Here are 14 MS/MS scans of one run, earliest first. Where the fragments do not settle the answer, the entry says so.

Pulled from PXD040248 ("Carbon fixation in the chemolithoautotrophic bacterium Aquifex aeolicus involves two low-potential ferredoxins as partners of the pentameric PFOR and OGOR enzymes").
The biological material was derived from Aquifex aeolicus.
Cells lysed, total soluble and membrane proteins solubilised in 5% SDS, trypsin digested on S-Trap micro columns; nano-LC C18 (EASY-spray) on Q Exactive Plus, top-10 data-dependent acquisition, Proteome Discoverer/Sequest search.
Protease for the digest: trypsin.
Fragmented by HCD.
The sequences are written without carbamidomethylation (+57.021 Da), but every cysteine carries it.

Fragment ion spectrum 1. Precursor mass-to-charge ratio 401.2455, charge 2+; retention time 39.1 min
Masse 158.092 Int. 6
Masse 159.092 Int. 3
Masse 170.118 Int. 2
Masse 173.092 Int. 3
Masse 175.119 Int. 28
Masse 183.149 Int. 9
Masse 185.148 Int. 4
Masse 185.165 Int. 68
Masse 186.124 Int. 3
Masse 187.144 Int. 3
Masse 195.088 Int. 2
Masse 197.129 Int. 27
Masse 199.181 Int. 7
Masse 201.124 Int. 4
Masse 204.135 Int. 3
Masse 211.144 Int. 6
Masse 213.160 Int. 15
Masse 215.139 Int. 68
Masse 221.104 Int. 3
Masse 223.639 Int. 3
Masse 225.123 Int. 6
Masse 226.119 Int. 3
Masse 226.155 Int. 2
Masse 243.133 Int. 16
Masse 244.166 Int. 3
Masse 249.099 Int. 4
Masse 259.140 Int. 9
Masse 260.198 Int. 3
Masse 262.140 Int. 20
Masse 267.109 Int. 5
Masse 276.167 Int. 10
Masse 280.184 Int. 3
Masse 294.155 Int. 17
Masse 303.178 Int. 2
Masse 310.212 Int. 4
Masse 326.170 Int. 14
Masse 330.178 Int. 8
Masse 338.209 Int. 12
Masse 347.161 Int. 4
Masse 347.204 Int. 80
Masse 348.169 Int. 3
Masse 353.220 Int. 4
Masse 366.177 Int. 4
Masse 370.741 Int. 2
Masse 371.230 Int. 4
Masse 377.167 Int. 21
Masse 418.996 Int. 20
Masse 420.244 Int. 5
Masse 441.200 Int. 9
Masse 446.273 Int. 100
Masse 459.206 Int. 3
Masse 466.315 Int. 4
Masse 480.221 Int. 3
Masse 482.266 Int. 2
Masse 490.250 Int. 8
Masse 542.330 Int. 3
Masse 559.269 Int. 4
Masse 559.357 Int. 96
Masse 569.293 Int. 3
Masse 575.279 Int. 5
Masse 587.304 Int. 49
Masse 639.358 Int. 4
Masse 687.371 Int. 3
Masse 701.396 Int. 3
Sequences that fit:
1. EIIVATR, 99%
Peak identities:
y(4): 446.273
y(5): 559.357
y(3): 347.204
a(2): 215.139
y(1): 175.119
b(2): 243.133
b(3)-H2O: 338.209
y(2): 276.167
y(2)-NH3: 259.140
y(3)-NH3: 330.178
b(2)-H2O: 225.123
y(1)-NH3: 158.092
y(5)++: 280.184
y(5)-NH3: 542.330
internal AT: 173.092
y(4)++: 223.639
Probable co-eluting peptide: VIPIDDK (2+, m/z 400.23): b(2) 213.160, y(2) 262.140, b(3) 310.212, y(3) 377.167, y(4) 490.250, y(5) 587.304

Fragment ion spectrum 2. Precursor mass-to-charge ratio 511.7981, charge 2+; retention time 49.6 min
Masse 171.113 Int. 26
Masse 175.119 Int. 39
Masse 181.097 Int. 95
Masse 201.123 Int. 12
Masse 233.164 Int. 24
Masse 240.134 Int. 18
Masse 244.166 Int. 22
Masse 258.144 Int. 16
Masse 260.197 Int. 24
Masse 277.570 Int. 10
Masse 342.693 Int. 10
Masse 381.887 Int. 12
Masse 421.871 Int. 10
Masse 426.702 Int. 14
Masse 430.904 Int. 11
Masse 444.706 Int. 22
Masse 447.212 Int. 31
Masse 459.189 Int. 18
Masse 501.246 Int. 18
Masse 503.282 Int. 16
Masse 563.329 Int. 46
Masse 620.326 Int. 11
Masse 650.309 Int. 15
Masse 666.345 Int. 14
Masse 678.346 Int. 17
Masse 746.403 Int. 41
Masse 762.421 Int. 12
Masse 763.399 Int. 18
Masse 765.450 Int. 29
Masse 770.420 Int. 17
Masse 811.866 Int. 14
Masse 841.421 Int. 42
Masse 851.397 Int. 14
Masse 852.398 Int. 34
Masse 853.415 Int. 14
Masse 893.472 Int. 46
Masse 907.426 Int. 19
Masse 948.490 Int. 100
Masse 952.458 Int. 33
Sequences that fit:
1. KESSFAILK, 90%
Peak identities:
y(7): 765.450
y(2): 260.197
b(7): 763.399
b(2)-H2O: 240.134
prec-NH3++: 503.282
b(2): 258.144
b(6): 650.309

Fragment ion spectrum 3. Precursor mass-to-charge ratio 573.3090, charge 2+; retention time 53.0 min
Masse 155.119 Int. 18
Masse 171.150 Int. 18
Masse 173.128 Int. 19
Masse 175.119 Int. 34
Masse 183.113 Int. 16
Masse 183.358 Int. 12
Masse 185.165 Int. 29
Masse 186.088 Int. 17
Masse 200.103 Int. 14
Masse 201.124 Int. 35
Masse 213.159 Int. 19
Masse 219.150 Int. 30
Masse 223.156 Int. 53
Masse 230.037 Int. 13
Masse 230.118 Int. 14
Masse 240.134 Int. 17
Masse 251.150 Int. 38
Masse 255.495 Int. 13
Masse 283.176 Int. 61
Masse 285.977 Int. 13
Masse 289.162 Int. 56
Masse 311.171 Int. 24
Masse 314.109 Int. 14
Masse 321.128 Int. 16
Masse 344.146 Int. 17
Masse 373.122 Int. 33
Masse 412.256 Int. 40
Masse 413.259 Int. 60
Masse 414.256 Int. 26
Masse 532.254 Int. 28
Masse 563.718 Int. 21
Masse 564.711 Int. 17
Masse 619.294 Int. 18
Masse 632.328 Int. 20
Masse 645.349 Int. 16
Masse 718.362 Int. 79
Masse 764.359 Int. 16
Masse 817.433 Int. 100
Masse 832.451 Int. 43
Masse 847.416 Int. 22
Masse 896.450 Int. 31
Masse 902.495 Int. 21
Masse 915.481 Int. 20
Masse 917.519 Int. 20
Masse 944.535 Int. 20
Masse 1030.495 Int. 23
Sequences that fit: unknown

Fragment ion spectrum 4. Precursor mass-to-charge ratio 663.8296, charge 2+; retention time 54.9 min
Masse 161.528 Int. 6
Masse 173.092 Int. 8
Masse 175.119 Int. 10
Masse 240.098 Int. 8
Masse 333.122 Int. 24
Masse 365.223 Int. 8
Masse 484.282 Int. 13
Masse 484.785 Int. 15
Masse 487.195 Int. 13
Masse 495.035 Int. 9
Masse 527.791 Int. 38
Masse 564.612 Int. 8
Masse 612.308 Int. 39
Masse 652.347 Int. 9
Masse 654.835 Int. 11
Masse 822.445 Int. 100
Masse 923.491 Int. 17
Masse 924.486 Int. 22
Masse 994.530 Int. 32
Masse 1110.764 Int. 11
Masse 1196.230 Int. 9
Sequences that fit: none found

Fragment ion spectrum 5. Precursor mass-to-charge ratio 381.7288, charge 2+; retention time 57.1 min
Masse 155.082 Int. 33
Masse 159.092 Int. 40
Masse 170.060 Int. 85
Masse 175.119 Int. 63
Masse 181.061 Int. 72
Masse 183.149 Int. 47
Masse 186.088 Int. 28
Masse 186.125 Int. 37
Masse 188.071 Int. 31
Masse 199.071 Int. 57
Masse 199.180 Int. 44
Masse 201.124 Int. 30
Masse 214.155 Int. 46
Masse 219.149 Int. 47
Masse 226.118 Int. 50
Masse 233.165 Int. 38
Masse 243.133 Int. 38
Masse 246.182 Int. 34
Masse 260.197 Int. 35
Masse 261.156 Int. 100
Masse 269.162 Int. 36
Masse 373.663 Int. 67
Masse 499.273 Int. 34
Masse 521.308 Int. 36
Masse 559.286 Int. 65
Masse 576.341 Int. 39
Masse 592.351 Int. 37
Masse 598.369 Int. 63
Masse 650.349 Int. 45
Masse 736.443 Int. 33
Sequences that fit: no confident match

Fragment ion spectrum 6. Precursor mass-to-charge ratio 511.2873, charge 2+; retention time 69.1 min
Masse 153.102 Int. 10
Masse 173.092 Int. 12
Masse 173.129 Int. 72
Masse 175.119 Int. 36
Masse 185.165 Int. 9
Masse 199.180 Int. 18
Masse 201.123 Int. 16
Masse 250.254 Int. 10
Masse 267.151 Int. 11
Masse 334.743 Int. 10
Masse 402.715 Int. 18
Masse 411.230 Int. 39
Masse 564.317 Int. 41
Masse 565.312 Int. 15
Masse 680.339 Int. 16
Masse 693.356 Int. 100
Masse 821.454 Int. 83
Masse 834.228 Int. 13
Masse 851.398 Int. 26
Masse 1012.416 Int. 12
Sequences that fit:
1. SLKEFLER, 99%
Peak identities:
y(5): 693.356
y(6): 821.454
a(2): 173.129
y(4): 564.317
y(6)++: 411.230
y(1): 175.119
y(6)-NH3++: 402.715
b(2): 201.123

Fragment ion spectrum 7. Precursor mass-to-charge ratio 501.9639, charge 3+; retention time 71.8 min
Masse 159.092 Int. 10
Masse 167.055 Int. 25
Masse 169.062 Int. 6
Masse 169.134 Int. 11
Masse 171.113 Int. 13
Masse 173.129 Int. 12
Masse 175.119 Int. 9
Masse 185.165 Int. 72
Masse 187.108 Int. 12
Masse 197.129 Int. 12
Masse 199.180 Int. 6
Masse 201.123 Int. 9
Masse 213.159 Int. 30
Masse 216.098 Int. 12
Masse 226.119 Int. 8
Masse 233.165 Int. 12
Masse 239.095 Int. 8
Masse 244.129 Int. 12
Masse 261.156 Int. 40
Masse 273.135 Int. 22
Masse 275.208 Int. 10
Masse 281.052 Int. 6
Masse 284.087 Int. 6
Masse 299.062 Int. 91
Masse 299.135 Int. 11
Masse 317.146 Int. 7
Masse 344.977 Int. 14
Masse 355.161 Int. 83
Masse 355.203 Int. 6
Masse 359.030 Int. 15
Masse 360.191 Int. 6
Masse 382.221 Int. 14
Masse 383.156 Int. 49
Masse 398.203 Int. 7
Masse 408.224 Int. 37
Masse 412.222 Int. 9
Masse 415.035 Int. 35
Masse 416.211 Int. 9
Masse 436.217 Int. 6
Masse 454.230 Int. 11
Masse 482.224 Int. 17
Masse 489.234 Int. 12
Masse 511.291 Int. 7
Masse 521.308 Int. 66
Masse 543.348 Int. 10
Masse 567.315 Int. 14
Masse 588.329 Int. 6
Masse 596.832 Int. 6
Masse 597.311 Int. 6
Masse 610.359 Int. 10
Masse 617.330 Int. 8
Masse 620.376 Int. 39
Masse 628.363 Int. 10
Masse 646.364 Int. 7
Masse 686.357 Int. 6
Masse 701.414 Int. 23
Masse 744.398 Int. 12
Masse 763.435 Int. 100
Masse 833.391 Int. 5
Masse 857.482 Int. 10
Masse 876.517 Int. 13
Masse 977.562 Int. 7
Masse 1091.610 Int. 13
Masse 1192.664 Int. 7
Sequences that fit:
1. VIVTNTLPVYEKK, 99%
Peak identities:
y(6): 763.435
a(2): 185.165
b(2): 213.159
y(6)++: 382.221
y(4): 567.315
y(7): 876.517
y(9): 1091.610
internal PVYE: 489.234
internal TNT-H2O: 299.135
b(6): 628.363
b(6)-H2O: 610.359
y(2): 275.208
internal VTNT: 416.211
internal PVYEK: 617.330
y(10): 1192.664
internal TNT: 317.146
y(8): 977.562
y(11)++: 646.364
y(10)++: 596.832
internal PVY: 360.191

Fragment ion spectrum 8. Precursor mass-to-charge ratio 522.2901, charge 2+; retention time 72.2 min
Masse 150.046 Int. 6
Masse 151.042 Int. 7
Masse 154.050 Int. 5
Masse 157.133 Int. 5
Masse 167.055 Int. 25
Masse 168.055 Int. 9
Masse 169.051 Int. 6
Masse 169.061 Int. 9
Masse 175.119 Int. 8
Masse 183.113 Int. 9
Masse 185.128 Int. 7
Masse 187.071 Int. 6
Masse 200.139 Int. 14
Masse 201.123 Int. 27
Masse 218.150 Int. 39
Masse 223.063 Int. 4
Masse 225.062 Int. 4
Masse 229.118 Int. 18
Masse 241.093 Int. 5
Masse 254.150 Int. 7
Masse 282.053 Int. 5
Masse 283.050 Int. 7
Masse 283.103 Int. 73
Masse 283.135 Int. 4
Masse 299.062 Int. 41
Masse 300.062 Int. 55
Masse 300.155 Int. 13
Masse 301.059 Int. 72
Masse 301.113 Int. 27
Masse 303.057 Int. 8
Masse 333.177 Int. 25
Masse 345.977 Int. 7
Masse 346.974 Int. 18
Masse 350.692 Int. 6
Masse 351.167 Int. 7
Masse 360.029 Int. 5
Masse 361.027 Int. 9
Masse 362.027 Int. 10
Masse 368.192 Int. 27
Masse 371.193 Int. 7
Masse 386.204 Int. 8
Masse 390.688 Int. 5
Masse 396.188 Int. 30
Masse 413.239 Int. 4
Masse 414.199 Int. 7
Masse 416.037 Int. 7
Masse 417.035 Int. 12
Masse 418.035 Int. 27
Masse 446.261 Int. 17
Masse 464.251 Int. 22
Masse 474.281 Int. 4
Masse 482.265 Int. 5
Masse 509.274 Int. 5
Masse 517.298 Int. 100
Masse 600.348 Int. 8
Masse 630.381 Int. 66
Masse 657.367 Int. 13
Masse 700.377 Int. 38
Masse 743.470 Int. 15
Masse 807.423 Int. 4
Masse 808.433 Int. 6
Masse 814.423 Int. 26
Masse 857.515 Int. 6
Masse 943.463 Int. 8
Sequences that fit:
1. EGNLIALDAK, 99%
Peak identities:
y(5): 517.298
b(3)-H2O: 283.103
y(6): 630.381
y(2): 218.150
b(4)-H2O: 396.188
y(2)-NH3: 201.123
b(3): 301.113
y(3): 333.177
internal LD: 229.118
y(4): 446.261
y(7): 743.470
y(2)-H2O: 200.139
internal ALD: 300.155
b(2)-H2O: 169.061
a(4): 386.204
internal ALDA: 371.193
internal IA: 185.128
b(4): 414.199
y(8): 857.515
b(2): 187.071
internal IA-CO: 157.133
b(5)-H2O: 509.274
internal IALD: 413.239

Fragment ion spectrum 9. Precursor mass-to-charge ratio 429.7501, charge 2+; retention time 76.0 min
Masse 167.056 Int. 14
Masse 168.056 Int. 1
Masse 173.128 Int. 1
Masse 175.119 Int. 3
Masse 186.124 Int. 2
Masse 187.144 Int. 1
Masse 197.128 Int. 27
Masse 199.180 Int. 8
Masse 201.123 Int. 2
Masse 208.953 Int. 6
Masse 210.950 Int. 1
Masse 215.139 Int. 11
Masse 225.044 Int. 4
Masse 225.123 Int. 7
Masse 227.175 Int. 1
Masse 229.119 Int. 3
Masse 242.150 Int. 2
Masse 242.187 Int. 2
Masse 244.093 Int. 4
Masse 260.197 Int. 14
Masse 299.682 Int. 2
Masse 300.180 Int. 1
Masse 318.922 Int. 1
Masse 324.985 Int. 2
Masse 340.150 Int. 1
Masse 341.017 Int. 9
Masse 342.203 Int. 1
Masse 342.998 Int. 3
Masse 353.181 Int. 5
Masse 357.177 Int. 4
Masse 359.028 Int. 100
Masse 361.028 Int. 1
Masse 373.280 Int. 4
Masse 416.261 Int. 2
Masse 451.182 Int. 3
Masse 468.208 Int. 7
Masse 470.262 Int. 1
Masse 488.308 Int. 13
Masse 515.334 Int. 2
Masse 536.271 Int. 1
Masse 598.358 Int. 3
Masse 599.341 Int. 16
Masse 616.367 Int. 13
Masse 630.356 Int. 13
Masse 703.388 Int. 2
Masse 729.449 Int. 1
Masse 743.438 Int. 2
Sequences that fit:
1. ELQDILK, 95%
Peak identities:
y(5)-NH3: 599.341
y(2): 260.197
y(5): 616.367
y(4): 488.308
a(2): 215.139
b(4)-H2O: 468.208
b(2)-H2O: 225.123
b(3)-H2O: 353.181
y(3): 373.280
internal LQD: 357.177
y(5)-H2O: 598.358
y(5)-H2O++: 299.682
y(2)-H2O: 242.187
internal LQDI: 470.262
y(6): 729.449
internal DIL: 342.203

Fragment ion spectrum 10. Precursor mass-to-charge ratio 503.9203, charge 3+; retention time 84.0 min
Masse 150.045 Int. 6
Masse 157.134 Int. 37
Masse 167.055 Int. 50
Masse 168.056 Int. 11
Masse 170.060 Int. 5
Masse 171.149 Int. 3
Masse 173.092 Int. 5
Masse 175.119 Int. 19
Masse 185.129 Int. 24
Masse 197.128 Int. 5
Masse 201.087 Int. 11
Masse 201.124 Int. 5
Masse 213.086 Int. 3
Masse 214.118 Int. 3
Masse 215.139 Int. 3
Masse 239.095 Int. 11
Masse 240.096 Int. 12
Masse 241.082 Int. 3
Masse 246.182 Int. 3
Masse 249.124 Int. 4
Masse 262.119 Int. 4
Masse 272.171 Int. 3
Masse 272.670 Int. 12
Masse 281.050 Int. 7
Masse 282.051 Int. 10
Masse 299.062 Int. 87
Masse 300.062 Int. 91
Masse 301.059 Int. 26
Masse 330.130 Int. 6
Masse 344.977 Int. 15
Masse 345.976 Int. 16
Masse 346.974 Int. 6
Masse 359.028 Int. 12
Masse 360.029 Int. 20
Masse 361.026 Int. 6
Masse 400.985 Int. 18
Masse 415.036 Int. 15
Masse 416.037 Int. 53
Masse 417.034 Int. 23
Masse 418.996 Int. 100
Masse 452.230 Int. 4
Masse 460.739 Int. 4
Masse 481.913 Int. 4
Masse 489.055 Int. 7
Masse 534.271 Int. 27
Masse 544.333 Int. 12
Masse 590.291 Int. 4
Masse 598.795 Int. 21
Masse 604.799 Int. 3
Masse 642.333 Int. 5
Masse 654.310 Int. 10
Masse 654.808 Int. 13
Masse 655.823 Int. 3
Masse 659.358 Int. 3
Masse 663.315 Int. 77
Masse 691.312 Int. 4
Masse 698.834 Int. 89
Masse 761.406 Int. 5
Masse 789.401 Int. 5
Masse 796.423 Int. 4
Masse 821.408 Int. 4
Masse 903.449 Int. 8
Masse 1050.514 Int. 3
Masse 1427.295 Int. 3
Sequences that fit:
1. IAEEFNFDNVRR, 99%
Peak identities:
y(11)++: 698.834
y(10)++: 663.315
a(2): 157.134
y(8)++: 534.271
b(2): 185.129
y(9)++: 598.795
y(1): 175.119
y(10)-NH3++: 654.808
y(4)++: 272.670
y(4): 544.333
y(10)-H2O++: 654.310
y(7)-NH3: 903.449
internal AEE: 330.130
y(6)-NH3: 789.401
y(5)-NH3: 642.333
y(7)++: 460.739
y(7)-NH3++: 452.230
y(8)-NH3: 1050.514
y(5): 659.358

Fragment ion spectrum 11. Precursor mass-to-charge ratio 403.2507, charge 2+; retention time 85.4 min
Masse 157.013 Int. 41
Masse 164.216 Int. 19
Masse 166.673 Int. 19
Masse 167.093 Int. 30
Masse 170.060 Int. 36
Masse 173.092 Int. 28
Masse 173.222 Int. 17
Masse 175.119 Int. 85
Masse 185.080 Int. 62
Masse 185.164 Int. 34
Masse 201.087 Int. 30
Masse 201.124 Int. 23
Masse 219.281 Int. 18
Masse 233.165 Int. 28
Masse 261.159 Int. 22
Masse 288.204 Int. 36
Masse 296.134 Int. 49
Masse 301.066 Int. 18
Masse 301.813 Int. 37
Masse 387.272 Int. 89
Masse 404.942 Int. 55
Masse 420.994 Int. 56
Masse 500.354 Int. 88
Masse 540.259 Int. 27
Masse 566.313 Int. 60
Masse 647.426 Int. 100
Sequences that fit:
1. GTFLVLR, 99%
Peak identities:
y(5): 647.426
y(3): 387.272
y(4): 500.354
y(1): 175.119
y(2): 288.204

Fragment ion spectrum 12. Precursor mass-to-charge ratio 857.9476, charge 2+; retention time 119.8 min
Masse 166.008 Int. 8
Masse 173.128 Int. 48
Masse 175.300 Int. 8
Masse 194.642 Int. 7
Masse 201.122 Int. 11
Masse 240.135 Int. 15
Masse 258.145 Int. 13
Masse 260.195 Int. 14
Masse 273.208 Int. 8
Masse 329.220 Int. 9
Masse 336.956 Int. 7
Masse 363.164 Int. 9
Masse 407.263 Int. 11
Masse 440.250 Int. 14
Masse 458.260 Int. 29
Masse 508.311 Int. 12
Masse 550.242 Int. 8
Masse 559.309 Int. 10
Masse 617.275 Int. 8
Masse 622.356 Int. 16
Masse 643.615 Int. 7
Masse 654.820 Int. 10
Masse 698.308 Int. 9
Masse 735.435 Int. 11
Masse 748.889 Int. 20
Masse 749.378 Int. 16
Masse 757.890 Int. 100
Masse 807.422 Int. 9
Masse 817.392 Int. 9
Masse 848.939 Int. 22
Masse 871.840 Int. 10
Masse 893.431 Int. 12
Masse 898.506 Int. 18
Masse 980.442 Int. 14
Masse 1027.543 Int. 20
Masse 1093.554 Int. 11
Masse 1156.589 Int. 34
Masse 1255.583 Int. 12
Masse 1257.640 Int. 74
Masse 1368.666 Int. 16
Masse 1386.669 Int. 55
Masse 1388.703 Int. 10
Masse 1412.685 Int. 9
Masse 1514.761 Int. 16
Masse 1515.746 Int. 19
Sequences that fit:
1. TVKETEEYINTFLK, 99%
Peak identities:
y(12)++: 757.890
y(10): 1257.640
y(11): 1386.669
a(2): 173.128
y(9): 1156.589
b(4): 458.260
prec-H2O++: 848.939
y(12)-H2O++: 748.889
y(8): 1027.543
y(7): 898.506
y(12)-NH3++: 749.378
y(5): 622.356
y(11)-H2O: 1368.666
y(12): 1514.761
internal KE-H2O: 240.135
y(2): 260.195
b(4)-H2O: 440.250
b(8): 980.442
internal KE: 258.145
y(4): 508.311
y(6): 735.435
b(9): 1093.554
b(2): 201.122
y(3): 407.263
b(11)++: 654.820
b(5): 559.309
b(7): 817.392
internal NTF: 363.164
y(13)++: 807.422
b(3): 329.220

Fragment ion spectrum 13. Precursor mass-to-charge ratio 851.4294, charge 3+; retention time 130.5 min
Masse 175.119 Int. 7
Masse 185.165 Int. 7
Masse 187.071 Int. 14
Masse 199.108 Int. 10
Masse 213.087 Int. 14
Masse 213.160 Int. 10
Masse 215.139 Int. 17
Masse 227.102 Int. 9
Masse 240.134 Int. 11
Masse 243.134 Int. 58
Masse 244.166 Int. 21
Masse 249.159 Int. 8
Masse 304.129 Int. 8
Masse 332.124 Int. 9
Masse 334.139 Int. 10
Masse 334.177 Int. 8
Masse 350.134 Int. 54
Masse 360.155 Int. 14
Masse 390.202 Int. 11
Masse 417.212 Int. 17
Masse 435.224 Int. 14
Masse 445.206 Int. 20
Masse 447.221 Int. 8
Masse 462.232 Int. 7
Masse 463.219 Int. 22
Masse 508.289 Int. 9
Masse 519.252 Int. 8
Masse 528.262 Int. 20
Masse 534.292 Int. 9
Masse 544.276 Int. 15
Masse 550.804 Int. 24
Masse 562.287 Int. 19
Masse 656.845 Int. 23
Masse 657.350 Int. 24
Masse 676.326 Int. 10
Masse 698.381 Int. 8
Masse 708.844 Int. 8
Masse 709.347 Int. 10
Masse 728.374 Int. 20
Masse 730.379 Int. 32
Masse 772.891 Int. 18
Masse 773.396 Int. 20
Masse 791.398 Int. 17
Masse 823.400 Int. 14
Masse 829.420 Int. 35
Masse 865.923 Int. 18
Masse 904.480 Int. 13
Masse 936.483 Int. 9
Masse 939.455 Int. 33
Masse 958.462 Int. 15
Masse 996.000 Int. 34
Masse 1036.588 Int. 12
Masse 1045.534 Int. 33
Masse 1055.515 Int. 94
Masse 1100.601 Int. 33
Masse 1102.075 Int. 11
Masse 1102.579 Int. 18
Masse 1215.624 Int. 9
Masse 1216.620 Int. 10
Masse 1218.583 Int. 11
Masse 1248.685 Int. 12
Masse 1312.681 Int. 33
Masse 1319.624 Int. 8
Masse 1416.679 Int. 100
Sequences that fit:
1. EGYIVLFGEKPTYPETGYGYIR, 99%
Peak identities:
y(12): 1416.679
y(9): 1055.515
b(3): 350.134
y(7): 829.420
y(17)++: 996.000
y(18)++: 1045.534
y(16)++: 939.455
b(4): 463.219
y(9)++: 528.262
y(6): 728.374
b(4)-H2O: 445.206
y(13)++ M+1: 773.396
b(5): 562.287
y(15)++: 865.923
y(19)++ M+1: 1102.579
y(13)++: 772.891
b(5)-H2O: 544.276
y(8): 958.462
b(2): 187.071
a(4): 435.224
y(10): 1218.583
y(19)++: 1102.075
internal IV: 213.160
internal FGE: 334.139
b(11)-NH3: 1216.620
internal PT: 199.108
y(12)++ M+1: 709.347
internal PE: 227.102
b(3)-H2O: 332.124
y(4): 508.289
a(5): 534.292
internal GYI: 334.177
y(11): 1319.624
y(12)++: 708.844
internal LFGE: 447.221
y(9)-H2O++: 519.252
internal FGEK: 462.232
y(1): 175.119
internal IV-CO: 185.165
Probable co-eluting peptide: LEFPDPVISM[+15.9949]AIEPK (2+, m/z 851.44): b(2) 243.134, y(2) 244.166, b(3) 390.202, y(7) 791.398, y(8) 904.480, y(10) 1100.601, y(11) 1215.624, y(12) 1312.681

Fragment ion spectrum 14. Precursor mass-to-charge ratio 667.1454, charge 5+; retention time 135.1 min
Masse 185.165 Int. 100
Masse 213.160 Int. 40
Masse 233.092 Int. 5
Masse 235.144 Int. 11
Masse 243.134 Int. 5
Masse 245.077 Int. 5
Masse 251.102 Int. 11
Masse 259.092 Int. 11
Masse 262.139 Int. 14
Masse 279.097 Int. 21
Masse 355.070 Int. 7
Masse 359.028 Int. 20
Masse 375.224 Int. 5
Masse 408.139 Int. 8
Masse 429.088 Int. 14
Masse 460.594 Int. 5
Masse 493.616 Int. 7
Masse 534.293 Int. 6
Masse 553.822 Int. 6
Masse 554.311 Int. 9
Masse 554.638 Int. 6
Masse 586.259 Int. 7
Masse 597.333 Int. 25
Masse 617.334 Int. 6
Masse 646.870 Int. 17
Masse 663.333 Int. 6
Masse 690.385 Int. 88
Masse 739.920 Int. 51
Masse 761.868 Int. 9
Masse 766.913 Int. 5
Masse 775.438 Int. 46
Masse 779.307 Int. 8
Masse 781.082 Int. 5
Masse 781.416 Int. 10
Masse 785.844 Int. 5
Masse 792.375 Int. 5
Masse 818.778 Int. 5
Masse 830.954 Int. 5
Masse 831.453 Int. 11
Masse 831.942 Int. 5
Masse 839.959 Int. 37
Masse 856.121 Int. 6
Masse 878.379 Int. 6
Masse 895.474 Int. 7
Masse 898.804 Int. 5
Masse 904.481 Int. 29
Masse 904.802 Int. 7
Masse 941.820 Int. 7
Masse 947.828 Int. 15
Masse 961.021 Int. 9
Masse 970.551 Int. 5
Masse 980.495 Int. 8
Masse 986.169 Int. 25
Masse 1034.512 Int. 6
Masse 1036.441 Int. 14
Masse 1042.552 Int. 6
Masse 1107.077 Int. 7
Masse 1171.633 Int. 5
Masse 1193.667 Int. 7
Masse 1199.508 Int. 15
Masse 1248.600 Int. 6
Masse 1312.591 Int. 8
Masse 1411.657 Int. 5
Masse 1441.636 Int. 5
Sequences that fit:
1. IVYDEEELKEYLEEAVSVSHERPVLIDK, 99%
Peak identities:
a(2): 185.165
y(12)++: 690.385
y(13)++: 739.920
y(14)++: 775.438
b(2): 213.160
y(15)++: 839.959
y(16)++: 904.481
y(10)++: 597.333
y(25)+++: 986.169
internal YD: 279.097
y(11)++: 646.870
y(24)+++: 947.828
y(2): 262.139
internal EE: 259.092
y(15)-NH3++: 831.453
internal YD-CO: 251.102
y(20)+++ M+1: 781.416
y(17)++: 961.021
internal YDE: 408.139
y(23)+++: 904.802
y(13)+++: 493.616
y(16)-H2O++: 895.474
y(19)++: 1107.077
y(10): 1193.667
y(18)++: 1042.552
internal LKEY: 534.293
b(10): 1248.600
y(9)++: 553.822
b(7): 878.379
internal EL: 243.134
y(20)+++: 781.082
y(21)+++: 818.778
b(11): 1411.657
y(3): 375.224
y(15)-H2O++: 830.954
y(12)+++: 460.594
internal DE: 245.077